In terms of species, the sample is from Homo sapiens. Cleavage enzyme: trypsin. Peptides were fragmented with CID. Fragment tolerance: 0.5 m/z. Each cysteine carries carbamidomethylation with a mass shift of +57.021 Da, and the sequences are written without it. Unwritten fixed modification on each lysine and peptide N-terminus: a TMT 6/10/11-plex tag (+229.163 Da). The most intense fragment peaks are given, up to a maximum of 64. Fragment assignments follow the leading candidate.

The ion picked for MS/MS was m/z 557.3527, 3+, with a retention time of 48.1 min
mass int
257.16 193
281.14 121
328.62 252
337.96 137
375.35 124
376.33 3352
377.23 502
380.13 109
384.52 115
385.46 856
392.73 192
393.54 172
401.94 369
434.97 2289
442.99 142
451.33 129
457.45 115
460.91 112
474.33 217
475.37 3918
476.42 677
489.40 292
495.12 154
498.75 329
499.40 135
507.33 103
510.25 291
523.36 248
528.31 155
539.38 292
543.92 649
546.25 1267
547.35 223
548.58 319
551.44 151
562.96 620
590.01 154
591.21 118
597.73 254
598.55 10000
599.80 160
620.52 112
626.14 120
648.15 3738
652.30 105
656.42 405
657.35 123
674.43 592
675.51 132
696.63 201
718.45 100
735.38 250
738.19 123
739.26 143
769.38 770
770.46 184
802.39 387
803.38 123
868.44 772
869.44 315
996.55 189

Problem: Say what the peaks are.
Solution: y1 +K (376.33), y2 +V (475.37), y3 +A (546.25), y4 +Q (674.43), y5 +Q (802.39), y5(2+) (401.94), b5 (769.38), b5(2+) (385.46), b6 +V (868.44), b6(2+) (434.97), b9(2+) +QQA (598.55), b10(2+) +V (648.15), b3-18 (510.25), y1 13C (377.23), y2 13C (476.42), y3 13C (547.35), y4 13C (675.51), b5 13C (770.46), y5 13C (803.38), b6 13C (869.44)

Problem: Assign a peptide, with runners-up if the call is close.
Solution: NAIQIVQQAVK (secure)

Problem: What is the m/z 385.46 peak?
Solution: m/z 385.46 is due to b5(2+), that is, the first 5 residues (NAIQI), charge 2+.

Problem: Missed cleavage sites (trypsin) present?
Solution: None present.

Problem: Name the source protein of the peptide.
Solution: Kinesin-like protein KIF14 (KIF14, Q15058), residues 1373 to 1383.

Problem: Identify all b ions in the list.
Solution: b5, b6, b9 and b10.